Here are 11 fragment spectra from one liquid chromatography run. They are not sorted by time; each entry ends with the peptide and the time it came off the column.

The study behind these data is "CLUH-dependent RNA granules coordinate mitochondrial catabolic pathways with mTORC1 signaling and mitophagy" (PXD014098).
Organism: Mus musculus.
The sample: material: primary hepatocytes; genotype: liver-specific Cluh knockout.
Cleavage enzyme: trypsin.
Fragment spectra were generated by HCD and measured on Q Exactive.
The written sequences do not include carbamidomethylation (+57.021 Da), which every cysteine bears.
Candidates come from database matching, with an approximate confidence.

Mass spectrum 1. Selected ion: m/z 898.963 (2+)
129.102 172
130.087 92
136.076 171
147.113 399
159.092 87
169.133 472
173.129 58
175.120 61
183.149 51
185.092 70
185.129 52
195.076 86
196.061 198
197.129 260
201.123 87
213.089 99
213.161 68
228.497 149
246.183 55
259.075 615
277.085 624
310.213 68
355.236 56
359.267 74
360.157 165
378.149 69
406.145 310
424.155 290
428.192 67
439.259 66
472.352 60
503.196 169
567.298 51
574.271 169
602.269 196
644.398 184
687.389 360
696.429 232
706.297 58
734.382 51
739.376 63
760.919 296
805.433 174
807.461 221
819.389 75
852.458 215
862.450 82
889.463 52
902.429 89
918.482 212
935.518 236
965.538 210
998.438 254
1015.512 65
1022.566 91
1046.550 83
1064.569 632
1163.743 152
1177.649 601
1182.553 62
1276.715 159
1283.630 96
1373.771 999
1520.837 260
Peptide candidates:
1. EM[Oxidation]FPVIEQYGDILVK (prob. 99%)
Marked peaks:
147.113: y1 +K
246.183: y2 +V
359.267: y3 +L
472.352: y4 +I
644.398: y6 +GD
807.461: y7 +Y
935.518: y8 +Q
1064.569: y9 +E
1177.649: y10 +I
1276.715: y11 +V
1373.771: y12 +P
687.389: y12++
1520.837: y13 +F
760.919: y13++
277.085: b2 +EM[Oxidation]
424.155: b3 +F
129.102: y1-H2O
130.087: y1-NH3
1046.550: y9-H2O
213.089: b2-CH4SO
259.075: b2-H2O
360.157: b3-CH4SO
406.145: b3-H2O
503.196: b4-H2O
602.269: b5-H2O
169.133: int. PV-CO
197.129: int. PV
213.161: int. VI
310.213: int. PVI
439.259: int. PVIE
136.076: Imm-Y
Eluted at 181.0 min

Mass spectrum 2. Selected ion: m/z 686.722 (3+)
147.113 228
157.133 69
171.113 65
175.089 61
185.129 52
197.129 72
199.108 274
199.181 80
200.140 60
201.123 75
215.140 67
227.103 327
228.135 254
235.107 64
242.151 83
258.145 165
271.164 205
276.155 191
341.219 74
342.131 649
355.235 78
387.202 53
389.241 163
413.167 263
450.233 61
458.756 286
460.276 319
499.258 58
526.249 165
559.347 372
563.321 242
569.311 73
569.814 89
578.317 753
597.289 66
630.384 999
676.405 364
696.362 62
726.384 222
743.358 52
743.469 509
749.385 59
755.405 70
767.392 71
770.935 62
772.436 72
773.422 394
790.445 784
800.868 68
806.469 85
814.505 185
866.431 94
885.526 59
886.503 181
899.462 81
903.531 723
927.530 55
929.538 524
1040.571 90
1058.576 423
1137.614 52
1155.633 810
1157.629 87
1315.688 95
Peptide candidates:
1. KSSFLLNLPEDAIAVAIEK (prob. 99%)
Marked peaks:
147.113: y1 +K
276.155: y2 +E
389.241: y3 +I
460.276: y4 +A
559.347: y5 +V
630.384: y6 +A
743.469: y7 +I
814.505: y8 +A
929.538: y9 +D
1058.576: y10 +E
1155.633: y11 +P
578.317: y11++
450.233: b4
563.321: b5 +L
676.405: b6 +L
790.445: b7 +N
903.531: b8 +L
1315.688: b12
258.145: y2-H2O
1040.571: y10-H2O
1137.614: y11-H2O
569.311: y11-H2O++
199.108: b2-NH3
772.436: b7-H2O
773.422: b7-NH3
885.526: b8-H2O
886.503: b8-NH3
157.133: int. AI-CO
171.113: int. AV
185.129: int. AI
200.140: int. LN-CO
227.103: int. PE
228.135: int. LN
235.107: int. SF
242.151: int. AVA
341.219: int. LLN
342.131: int. PED
355.235: int. AIAV
413.167: int. PEDA
526.249: int. PEDAI
597.289: int. PEDAIA
569.814: y11-H2O++ iso1
Eluted at 209.7 min

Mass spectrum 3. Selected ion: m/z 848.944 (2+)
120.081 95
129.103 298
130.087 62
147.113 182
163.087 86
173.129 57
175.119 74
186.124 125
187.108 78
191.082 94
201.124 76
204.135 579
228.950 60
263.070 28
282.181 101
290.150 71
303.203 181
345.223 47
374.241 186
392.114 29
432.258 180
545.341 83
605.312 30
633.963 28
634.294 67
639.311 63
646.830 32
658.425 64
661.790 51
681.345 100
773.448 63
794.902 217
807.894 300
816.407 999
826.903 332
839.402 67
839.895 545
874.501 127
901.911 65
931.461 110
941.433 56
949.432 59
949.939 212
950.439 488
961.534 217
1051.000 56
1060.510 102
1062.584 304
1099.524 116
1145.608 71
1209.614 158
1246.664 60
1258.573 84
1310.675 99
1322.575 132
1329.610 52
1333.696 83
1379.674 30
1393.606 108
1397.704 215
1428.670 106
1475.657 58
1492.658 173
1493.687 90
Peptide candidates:
1. VSISTM[Oxidation]TSTDLLSAVR (prob. 99%)
Marked peaks:
175.119: y1 +R
345.223: y3 +AV
432.258: y4 +S
545.341: y5 +L
658.425: y6 +L
773.448: y7 +D
874.501: y8 +T
961.534: y9 +S
1062.584: y10 +T
1209.614: y11 +M[Oxidation]
605.312: y11++
1310.675: y12 +T
1397.704: y13 +S
187.108: b2 +VS
1246.664: y12-CH4SO
646.830: y12-H2O++
1333.696: y13-CH4SO
1379.674: y13-H2O
282.181: b3-H2O
Eluted at 140.9 min

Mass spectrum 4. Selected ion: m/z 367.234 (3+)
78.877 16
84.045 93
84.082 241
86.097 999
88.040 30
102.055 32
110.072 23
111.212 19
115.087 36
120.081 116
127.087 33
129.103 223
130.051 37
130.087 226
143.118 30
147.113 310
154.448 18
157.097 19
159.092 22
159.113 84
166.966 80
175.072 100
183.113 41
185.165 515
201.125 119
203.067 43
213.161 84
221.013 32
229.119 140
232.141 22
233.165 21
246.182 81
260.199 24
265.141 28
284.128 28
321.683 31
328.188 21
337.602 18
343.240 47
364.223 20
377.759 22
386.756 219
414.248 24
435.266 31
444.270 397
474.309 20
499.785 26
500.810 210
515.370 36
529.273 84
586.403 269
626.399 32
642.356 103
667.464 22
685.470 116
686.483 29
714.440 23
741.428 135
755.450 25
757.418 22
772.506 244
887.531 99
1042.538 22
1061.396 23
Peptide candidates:
1. VLDSVARIVK (prob. 99%)
Marked peaks:
147.113: y1 +K
246.182: y2 +V
515.370: y4 +RI
586.403: y5 +A
685.470: y6 +V
343.240: y6++
772.506: y7 +S
386.756: y7++
887.531: y8 +D
444.270: y8++
500.810: y9++ +L
213.161: b2 +VL
328.188: b3 +D
741.428: b7
129.103: y1-H2O
130.087: y1-NH3
435.266: y8-H2O++
185.165: a2
175.072: int. DS-CO
201.125: int. LD-CO
203.067: int. DS
229.119: int. LD
414.248: int. SVAR
84.082: Imm-K-NH3
86.097: Imm-L/I
88.040: Imm-D
Eluted at 85.4 min

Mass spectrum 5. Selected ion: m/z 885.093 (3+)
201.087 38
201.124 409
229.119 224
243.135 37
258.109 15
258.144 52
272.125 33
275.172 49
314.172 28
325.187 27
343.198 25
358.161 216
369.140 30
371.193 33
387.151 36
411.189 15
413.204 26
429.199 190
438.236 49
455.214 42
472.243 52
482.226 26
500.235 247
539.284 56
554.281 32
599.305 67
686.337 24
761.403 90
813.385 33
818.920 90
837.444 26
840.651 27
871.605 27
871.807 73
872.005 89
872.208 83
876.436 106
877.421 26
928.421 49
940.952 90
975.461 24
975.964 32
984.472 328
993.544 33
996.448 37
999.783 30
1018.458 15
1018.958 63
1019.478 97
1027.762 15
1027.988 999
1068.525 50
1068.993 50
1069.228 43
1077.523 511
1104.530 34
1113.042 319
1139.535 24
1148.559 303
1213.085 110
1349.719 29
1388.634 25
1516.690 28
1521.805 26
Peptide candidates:
1. DLEAAVSSEDDTANLERGLQTYQK (prob. 99%)
Marked peaks:
275.172: y2 +QK
438.236: y3 +Y
539.284: y4 +T
837.444: y7 +GLQ
993.544: y8 +R
1349.719: y11 +NLE
1521.805: y13 +TA
761.403: y13++
818.920: y14++ +D
876.436: y15++ +D
940.952: y16++ +E
984.472: y17++ +S
1027.988: y18++ +S
1077.523: y19++ +V
1113.042: y20++ +A
1148.559: y21++ +A
1213.085: y22++ +E
229.119: b2 +DL
358.161: b3 +E
429.199: b4 +A
500.235: b5 +A
599.305: b6 +V
686.337: b7 +S
258.144: y2-NH3
975.461: y17-H2O++
975.964: y17-NH3++
1019.478: y18-NH3++
1068.525: y19-H2O++
1104.530: y20-NH3++
411.189: b4-H2O
482.226: b5-H2O
928.421: b18-H2O++
201.124: a2
472.243: a5
201.087: int. EA
243.135: int. LE
272.125: int. EAA
314.172: int. LEA
325.187: int. LQT-H2O
343.198: int. LQT
371.193: int. EAAV
Eluted at 132.2 min

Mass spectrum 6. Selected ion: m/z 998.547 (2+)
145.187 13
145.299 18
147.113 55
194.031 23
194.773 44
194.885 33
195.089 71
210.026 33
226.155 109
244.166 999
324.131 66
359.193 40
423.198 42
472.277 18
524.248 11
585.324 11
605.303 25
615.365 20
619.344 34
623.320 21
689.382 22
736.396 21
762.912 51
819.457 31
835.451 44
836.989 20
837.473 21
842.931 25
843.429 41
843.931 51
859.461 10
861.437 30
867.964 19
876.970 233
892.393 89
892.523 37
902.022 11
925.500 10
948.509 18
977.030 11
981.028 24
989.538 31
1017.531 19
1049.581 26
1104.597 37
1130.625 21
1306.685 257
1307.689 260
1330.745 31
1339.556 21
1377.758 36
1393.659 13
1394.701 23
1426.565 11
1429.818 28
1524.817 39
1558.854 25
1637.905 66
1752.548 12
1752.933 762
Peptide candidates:
1. GHEVTVLRPSTSIFLDPK (prob. 99%)
Marked peaks:
147.113: y1 +K
244.166: y2 +P
359.193: y3 +D
472.277: y4 +L
619.344: y5 +F
819.457: y7 +SI
1104.597: y10 +PST
836.989: y15++
195.089: b2 +GH
324.131: b3 +E
423.198: b4 +V
524.248: b5 +T
623.320: b6 +V
736.396: b7 +L
1377.758: b13
689.382: b13++
1524.817: b14 +F
762.912: b14++
1637.905: b15 +L
1752.933: b16 +D
876.970: b16++
925.500: b17++ +P
226.155: y2-H2O
605.303: b6-H2O
867.964: b16-H2O++
Eluted at 124.4 min

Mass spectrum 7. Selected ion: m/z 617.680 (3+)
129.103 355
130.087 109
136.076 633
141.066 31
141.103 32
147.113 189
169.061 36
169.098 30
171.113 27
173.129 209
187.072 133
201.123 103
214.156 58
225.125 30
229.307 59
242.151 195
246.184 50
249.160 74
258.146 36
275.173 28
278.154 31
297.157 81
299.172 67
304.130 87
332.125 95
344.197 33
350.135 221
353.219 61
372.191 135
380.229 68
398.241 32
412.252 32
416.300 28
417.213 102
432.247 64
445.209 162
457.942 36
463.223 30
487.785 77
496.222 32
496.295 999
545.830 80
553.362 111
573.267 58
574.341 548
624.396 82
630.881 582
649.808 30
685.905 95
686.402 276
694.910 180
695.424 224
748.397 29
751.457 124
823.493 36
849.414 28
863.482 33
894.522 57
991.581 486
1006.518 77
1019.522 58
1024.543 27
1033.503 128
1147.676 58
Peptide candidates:
1. EGYLQIGVPAQAAHRLK (prob. 99%)
Marked peaks:
147.113: y1 +K
416.300: y3 +RL
553.362: y4 +H
624.396: y5 +A
823.493: y7 +QA
412.252: y7++
894.522: y8 +A
991.581: y9 +P
496.295: y9++
545.830: y10++ +V
1147.676: y11 +G
574.341: y11++
630.881: y12++ +I
694.910: y13++ +Q
751.457: y14++ +L
187.072: b2 +EG
350.135: b3 +Y
463.223: b4 +L
129.103: y1-H2O
130.087: y1-NH3
487.785: y9-NH3++
686.402: y13-NH3++
169.061: b2-H2O
332.125: b3-H2O
445.209: b4-H2O
573.267: b5-H2O
141.103: int. PA-CO
169.098: int. PA
171.113: int. IG
214.156: int. LQ-CO
242.151: int. LQ
297.157: int. PAQ
299.172: int. QIG
398.241: int. QIGV
136.076: Imm-Y
Eluted at 104.3 min

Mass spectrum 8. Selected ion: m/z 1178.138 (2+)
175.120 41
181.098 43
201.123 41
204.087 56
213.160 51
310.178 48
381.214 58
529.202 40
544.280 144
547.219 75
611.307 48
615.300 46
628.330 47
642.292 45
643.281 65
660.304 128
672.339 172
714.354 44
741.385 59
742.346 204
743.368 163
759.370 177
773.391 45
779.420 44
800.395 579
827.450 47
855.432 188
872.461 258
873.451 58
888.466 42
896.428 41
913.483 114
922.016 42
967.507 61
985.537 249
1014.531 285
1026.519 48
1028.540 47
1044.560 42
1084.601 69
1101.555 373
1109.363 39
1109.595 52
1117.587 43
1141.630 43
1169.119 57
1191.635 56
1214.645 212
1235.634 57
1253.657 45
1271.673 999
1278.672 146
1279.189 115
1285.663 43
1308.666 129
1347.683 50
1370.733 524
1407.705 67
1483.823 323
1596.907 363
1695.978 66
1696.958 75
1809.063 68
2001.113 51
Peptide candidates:
1. MDNSVLVLIVGLSTIGAGAYAYK (prob. 99%)
Marked peaks:
310.178: y2 +YK
381.214: y3 +A
544.280: y4 +Y
672.339: y6 +GA
743.368: y7 +A
800.395: y8 +G
913.483: y9 +I
1014.531: y10 +T
1101.555: y11 +S
1214.645: y12 +L
1271.673: y13 +G
1370.733: y14 +V
1483.823: y15 +I
1596.907: y16 +L
1695.978: y17 +V
1809.063: y18 +L
547.219: b5
660.304: b6 +L
759.370: b7 +V
872.461: b8 +L
985.537: b9 +I
1084.601: b10 +V
1141.630: b11 +G
1253.657: y13-H2O
529.202: b5-H2O
642.292: b6-H2O
643.281: b6-NH3
742.346: b7-NH3
855.432: b8-NH3
1169.119: p-H2O++
201.123: int. LS
213.160: int. VL
Eluted at 228.1 min

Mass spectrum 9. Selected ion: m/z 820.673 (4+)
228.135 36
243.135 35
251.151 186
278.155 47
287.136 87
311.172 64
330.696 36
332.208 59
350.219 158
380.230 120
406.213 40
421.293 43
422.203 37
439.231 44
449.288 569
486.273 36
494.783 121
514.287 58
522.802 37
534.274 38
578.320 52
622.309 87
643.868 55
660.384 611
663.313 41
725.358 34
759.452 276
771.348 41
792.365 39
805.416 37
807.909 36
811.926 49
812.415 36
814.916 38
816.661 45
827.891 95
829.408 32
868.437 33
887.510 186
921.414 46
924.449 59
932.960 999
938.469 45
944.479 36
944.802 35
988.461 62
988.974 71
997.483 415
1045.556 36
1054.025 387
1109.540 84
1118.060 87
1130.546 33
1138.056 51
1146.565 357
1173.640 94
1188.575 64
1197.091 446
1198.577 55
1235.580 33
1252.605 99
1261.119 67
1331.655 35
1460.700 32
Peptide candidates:
1. HLVVPNVQTGQLEPLLSRFTEEEEQQMK (prob. 99%)
Marked peaks:
278.155: y2 +MK
406.213: y3 +Q
534.274: y4 +Q
663.313: y5 +E
792.365: y6 +E
771.348: y12++
827.891: y13++ +L
932.960: y15++ +PL
622.309: y15+++
997.483: y16++ +E
1054.025: y17++ +L
1118.060: y18++ +Q
1146.565: y19++ +G
1197.091: y20++ +T
1261.119: y21++ +Q
251.151: b2 +HL
350.219: b3 +V
449.288: b4 +V
660.384: b6 +PN
330.696: b6++
759.452: b7 +V
380.230: b7++
887.510: b8 +Q
494.783: b9++ +T
1173.640: b11 +GQ
643.868: b12++ +L
924.449: y15-NH3++
988.974: y16-NH3++
1109.540: y18-NH3++
1138.056: y19-NH3++
1188.575: y20-NH3++
1252.605: y21-NH3++
332.208: b3-H2O
486.273: b9-NH3++
514.287: b10-H2O++
578.320: b11-H2O++
421.293: a4
228.135: int. VQ
243.135: int. LE
287.136: int. QTG
311.172: int. VPN
439.231: int. PNVQ
Eluted at 192.1 min

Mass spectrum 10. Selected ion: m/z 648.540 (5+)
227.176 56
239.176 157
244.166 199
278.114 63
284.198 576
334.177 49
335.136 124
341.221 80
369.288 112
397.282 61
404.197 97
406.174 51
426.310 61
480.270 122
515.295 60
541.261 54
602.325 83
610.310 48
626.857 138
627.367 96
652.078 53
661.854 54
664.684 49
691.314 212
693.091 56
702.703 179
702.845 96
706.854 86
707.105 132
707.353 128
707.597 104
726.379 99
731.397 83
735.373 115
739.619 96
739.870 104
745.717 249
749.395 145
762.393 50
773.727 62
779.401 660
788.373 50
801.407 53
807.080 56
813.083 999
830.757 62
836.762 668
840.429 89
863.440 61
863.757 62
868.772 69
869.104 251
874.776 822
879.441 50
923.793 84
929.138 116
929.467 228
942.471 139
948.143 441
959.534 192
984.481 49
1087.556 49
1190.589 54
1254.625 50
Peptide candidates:
1. IGLLGYNATTENVDRVAEALREALQHCPK (prob. 99%)
Marked peaks:
244.166: y2 +PK
404.197: y3 +C
541.261: y4 +H
661.854: y11++
726.379: y12++ +E
664.684: y17+++
702.703: y18+++ +N
745.717: y19+++ +E
779.401: y20+++ +T
813.083: y21+++ +T
836.762: y22+++ +A
874.776: y23+++ +N
929.138: y24+++ +Y
948.143: y25+++ +G
284.198: b3 +IGL
397.282: b4 +L
369.288: a4
227.176: int. LL
278.114: int. YN
334.177: int. LGY
335.136: int. GYN
341.221: int. GLLG
406.174: int. GYNA
929.467: y24+++ iso1
Eluted at 218.5 min

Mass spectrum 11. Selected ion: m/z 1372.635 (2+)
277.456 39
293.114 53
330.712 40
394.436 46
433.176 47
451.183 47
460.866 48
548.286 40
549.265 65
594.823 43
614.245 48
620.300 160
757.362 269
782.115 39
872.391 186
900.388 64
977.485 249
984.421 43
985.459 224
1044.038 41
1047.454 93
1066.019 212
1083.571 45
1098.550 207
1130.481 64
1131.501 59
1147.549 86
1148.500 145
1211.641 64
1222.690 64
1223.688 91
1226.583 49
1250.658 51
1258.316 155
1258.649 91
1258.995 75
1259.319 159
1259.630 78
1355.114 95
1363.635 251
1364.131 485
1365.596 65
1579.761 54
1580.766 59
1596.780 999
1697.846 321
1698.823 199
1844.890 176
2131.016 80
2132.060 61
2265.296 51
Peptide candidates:
1. YESAYGTQFTPCQLLLDHANNSSK (prob. 99%)
Marked peaks:
549.265: y5
620.300: y6 +A
757.362: y7 +H
872.391: y8 +D
985.459: y9 +L
1098.550: y10 +L
1211.641: y11 +L
1596.780: y14 +PCQ
1697.846: y15 +T
1844.890: y16 +F
2131.016: y19 +GTQ
1066.019: y19++
1147.549: y20++ +Y
1226.583: y22++ +SA
293.114: b2 +YE
451.183: b4 +SA
614.245: b5 +Y
900.388: b8 +GTQ
1047.454: b9 +F
1148.500: b10 +T
1579.761: y14-NH3
433.176: b4-H2O
1130.481: b10-H2O
1363.635: p-H2O++
1364.131: p-NH3++
1580.766: y14-NH3 iso1
Eluted at 145.6 min